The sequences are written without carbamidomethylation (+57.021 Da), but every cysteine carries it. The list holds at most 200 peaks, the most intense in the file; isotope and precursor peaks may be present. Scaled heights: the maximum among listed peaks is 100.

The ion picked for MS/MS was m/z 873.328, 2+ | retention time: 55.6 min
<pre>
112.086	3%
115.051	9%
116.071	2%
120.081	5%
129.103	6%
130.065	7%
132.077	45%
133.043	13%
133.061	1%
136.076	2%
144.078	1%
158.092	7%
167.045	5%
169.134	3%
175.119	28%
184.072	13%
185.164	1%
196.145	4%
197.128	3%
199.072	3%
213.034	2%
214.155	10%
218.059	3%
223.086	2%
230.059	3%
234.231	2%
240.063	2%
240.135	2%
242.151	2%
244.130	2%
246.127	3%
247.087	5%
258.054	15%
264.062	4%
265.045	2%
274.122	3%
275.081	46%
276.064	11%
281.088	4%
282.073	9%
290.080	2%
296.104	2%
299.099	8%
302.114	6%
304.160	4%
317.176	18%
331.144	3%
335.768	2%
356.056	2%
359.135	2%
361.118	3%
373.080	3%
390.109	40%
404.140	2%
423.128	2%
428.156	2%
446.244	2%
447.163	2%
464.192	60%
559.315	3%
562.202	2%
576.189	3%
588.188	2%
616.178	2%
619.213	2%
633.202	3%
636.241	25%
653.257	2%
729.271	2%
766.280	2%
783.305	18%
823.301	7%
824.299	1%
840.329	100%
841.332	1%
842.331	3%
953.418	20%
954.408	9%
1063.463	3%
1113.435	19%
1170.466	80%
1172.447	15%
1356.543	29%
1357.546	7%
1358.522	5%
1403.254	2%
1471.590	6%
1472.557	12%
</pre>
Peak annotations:
y1 +R	175.119
y2 +E	304.160
y3 +C	464.192
y5 +GD	636.241
y6 +F	783.305
y7 +G	840.329
y8 +I	953.418
y9 +C	1113.435
y10 +G	1170.466
y11 +W	1356.543
y12 +D	1471.590
b2 +NC	275.081
b3 +D	390.109
b4 +W	576.189
b5 +G	633.202
y1-NH3	158.092
y3-NH3	447.163
y4-NH3	562.202
y5-NH3	619.213
y6-NH3	766.280
y7-NH3	823.301
b2-NH3	258.054
b3-NH3	373.080
b5-NH3	616.178
a2	247.087
internal-GC	218.059
internal-CI-CO	246.127
internal-CI	274.122
internal-CD	276.064
internal-CE	290.080
internal-DW	302.114
internal-GCI	331.144
internal-DWG	359.135
internal-WGC	404.140
imm(R-NH3)	112.086
imm(F)	120.081
imm(C(cam))	133.043
y7-NH3 M+1	824.299
y7 M+1	841.332
y11 M+1	1357.546
Peptide: NCDWGCIGFGDCER, very strong, 99%
Molecular formula: C70H100N22O25S3 | Share of listed intensity explained: 70% | Source protein: Ion-translocating oxidoreductase complex subunit B (rnfB, A0AAE6IX08) | Residues: 135-148 | Residues the ladder does not order: N1-C2, G10-D11

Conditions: The peptides come from proteins digested with trypsin. The instrument was Q Exactive.